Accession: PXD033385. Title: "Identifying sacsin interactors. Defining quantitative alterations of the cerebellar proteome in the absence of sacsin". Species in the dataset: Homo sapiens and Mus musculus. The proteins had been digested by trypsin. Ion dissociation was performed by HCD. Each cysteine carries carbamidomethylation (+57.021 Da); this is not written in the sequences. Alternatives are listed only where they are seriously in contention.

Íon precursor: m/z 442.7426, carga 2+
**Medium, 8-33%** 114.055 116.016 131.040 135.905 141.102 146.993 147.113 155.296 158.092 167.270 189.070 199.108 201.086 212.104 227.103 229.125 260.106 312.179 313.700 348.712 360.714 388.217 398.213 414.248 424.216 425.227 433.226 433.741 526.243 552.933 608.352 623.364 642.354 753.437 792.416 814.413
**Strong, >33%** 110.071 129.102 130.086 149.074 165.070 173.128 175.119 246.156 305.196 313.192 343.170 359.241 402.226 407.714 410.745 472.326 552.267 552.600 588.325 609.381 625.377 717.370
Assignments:
110.071,immonium H
158.092,y1-NH3
175.119,y1
246.156,y2
260.106,b2
313.192,y5^2
359.241,y3
433.741,precursor-H2O^2
472.326,y4
526.243,b4
608.352,y5-NH3
625.377,y5
753.437,y6
Assignment: MQH[Oxidation]LIAR - 90%
Molecular formula: C37H65N13O10S; Calculated monoisotopic mass: 883.4698 Da; Precursor mass error: +0.9 ppm; Backbone bonds with an ion: 6 of 6; Residues the ladder does not order: none